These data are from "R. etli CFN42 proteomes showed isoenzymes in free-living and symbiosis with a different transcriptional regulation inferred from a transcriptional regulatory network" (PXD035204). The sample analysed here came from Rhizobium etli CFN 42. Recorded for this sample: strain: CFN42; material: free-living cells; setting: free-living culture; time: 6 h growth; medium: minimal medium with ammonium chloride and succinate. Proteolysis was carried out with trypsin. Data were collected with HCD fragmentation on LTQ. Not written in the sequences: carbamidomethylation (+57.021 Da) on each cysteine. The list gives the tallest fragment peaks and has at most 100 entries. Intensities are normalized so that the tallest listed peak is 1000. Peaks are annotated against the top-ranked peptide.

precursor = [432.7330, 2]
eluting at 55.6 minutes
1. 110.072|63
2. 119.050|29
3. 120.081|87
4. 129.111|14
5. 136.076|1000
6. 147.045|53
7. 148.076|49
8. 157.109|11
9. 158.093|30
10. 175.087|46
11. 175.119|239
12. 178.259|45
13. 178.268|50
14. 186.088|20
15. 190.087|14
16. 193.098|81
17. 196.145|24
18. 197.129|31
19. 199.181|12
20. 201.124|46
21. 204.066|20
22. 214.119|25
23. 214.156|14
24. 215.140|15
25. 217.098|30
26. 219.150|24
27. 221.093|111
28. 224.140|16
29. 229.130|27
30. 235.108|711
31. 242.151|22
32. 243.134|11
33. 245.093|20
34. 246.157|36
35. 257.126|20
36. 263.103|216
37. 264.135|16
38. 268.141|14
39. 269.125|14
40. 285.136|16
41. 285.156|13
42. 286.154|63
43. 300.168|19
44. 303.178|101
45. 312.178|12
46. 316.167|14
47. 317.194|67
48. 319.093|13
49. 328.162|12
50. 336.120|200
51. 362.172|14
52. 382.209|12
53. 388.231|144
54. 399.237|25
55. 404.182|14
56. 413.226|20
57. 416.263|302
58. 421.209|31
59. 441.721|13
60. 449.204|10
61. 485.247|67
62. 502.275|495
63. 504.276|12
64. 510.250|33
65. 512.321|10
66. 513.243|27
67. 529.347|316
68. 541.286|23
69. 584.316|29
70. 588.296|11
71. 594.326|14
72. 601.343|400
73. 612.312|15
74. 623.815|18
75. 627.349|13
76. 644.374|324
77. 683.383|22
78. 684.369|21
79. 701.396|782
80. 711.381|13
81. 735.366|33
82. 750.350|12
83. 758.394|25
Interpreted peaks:
- 175.12: y1
- 303.18: y2
- 416.26: y3
- 529.35: y4
- 644.37: y5
- 701.40: y6
- 221.09: b2
- 336.12: b3
- 449.20: b4
- 157.11: y1-H2O
- 158.09: y1-NH3
- 286.15: y2-NH3
- 399.24: y3-NH3
- 512.32: y4-NH3
- 627.35: y5-NH3
- 683.38: y6-H2O
- 684.37: y6-NH3
- 193.10: a2
- 421.21: a4
- 214.16: IQ-CO internal
- 242.15: IQ internal
- 136.08: Y immonium
ID: YGDIIQR
Chance of being right: 0.99
Formula: C38H61N11O12 | Calculated monoisotopic mass: 863.4501 Da | Precursor error: +1.5 ppm | Source protein: Outer membrane protein, OmpA family (RHE_CH02417, Q2K7J1) | Measured neutral mass: 863.451 Da | Residues the ladder does not order: none
Probable co-eluting peptide: DFVNAAAR, 2+, precursor 432.22. Ions: y2 246.16, b2 263.10, y3 317.19, b3 362.17, y4 388.23, y5 502.28, y6 601.34